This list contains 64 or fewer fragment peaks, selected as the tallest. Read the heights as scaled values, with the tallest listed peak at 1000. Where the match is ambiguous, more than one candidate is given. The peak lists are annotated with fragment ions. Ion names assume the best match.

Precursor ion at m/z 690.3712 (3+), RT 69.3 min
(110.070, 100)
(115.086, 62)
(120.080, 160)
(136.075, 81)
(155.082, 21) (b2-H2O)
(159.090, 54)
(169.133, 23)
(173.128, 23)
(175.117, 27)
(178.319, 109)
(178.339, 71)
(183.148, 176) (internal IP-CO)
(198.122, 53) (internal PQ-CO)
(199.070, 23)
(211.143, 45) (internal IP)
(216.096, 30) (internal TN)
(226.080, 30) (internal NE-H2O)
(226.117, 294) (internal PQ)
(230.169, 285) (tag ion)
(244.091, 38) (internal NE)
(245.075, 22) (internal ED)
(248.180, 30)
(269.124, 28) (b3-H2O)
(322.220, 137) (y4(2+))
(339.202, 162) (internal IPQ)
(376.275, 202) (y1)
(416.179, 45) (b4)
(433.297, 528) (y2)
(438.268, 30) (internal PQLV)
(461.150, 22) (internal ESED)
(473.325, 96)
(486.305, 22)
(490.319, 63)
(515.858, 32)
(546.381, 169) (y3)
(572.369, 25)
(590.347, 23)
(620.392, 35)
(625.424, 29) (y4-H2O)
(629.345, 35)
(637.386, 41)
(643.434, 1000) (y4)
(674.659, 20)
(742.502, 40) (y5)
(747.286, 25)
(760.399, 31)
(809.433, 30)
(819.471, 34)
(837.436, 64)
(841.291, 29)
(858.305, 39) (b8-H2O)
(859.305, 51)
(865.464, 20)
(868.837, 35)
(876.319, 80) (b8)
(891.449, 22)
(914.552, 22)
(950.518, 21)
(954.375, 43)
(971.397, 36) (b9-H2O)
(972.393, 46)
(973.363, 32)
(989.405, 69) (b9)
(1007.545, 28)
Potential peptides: {"ATNESEDEIPQLVPIGK[+229.1629]": "99%"}
Chemical formula: C87[13C]4H150N21[15N]O32
Monoisotopic mass: 2068.0891 Da
Mass error: +1.3 ppm
Intensity explained: 68%
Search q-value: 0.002
Protein match: Ribosomal L1 domain-containing protein 1 (RSL1D1, O76021)
Protein positions: 357-373
Observed mass: 2068.092 Da
Order not shown by the fragments: A1-E4, S5-E8, P10-L12

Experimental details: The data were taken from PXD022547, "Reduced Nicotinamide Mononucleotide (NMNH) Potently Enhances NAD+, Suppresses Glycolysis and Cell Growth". Origin (species): Homo sapiens. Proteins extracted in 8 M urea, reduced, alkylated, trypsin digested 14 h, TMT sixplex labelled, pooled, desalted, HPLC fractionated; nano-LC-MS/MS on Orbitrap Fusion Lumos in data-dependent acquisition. enzyme=trypsin. Acquisition details: instrument Orbitrap Fusion Lumos, fragmentation HCD.